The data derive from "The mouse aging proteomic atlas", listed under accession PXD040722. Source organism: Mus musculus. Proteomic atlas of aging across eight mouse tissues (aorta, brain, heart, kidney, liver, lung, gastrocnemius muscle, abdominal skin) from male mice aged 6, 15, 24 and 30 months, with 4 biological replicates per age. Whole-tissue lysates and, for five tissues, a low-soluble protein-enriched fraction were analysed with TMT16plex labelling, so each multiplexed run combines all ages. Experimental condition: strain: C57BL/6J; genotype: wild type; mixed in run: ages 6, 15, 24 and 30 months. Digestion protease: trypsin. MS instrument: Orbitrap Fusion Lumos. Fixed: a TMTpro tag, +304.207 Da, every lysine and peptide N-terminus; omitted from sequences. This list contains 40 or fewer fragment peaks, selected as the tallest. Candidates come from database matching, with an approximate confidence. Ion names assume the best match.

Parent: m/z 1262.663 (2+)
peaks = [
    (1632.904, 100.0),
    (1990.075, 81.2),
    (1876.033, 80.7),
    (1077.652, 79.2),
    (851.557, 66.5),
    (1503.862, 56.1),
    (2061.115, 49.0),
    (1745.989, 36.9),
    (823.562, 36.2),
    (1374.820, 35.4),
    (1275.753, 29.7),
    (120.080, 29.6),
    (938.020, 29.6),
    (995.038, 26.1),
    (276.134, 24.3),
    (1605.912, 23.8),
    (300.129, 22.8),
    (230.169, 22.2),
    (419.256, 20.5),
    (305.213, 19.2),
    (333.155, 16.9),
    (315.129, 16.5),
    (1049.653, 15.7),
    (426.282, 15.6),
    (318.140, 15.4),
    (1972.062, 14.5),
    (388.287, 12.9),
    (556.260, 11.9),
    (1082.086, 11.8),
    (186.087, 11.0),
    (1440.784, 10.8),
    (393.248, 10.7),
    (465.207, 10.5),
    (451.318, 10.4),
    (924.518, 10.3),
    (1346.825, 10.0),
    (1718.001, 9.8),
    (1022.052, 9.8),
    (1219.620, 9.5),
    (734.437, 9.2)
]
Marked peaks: 318.14 y3; 465.21 y4; 419.26 b1; 851.56 b2; 1077.65 b4; 1275.75 b6; 1374.82 b7; 1503.86 b8; 1632.90 b9; 1745.99 b10; 938.02 b11^2; 995.04 b12^2; 300.13 y3-18; 1972.06 b12-17; 1022.05 b13-17^2; 823.56 a2; 1049.65 a4; 1346.83 a7; 1718.00 a10; 186.09 int NA; 276.13 int FQ; 315.13 int ENA; 333.16 int NAF; 556.26 int PTVEE; 120.08 imm F; 305.21 cleaved tag
Leading candidate: NKPEPTVEEIENAFQGN
Match confidence: 0.99
Formula: C98[13C]14H176N24[15N]4O37 | Intensity explained: 68% | From protein: Xanthine dehydrogenase/oxidase (Xdh, Q00519) | Protein positions: 132-148 | Taxon: Mus musculus | Observed mass: 2523.311 Da | Residues the ladder does not order: P3-E4, P5-T6, Q15-N17